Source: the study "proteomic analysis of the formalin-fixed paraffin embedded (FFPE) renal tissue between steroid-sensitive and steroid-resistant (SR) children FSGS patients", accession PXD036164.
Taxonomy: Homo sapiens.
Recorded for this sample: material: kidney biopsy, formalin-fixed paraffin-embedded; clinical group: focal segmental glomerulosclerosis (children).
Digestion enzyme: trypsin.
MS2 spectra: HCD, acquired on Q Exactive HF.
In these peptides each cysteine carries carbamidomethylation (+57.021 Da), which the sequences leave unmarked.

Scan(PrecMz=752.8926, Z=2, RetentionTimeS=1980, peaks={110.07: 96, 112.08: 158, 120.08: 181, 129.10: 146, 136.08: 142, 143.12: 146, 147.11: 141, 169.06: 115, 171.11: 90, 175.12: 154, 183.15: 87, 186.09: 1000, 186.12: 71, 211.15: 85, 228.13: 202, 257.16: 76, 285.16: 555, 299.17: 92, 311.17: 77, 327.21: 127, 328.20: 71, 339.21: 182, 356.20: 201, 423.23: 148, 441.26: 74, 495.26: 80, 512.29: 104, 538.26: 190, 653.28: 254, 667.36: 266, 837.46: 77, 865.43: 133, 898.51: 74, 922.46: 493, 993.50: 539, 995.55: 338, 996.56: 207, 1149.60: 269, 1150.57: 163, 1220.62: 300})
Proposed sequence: ANVAK[+27.9949]AGLVDDFEK
Conf.: probable, 90%
Mass error: +9.1 ppm; Intensity explained: 71%; Backbone bonds with an ion: 10 of 13; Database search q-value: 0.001; Source protein: ATP synthase peripheral stalk subunit d, mitochondrial (ATP5PD, O75947); Organism: Homo sapiens; Neutral mass: 1503.771 Da; Order not shown by the fragments: A1-N2, L8-V9, F12-E13
Annotated peaks: 120.08 [imm(F)]; 129.10 [y1-18]; 143.12 [int. VA-28]; 147.11 [y1]; 169.06 [b2-17]; 171.11 [int. VA]; 186.09 [b2]; 228.13 [int. AK[+27.9949]]; 257.16 [a3]; 285.16 [b3]; 299.17 [int. AK[+27.9949]A]; 327.21 [int. VAK[+27.9949]]; 356.20 [b4]; 423.23 [y3]; 495.26 [b5-17]; 512.29 [b5]; 538.26 [y4]; 653.28 [y5]; 865.43 [y7]; 922.46 [y8]; 993.50 [y9]; 1149.60 [y10]; 1220.62 [y11]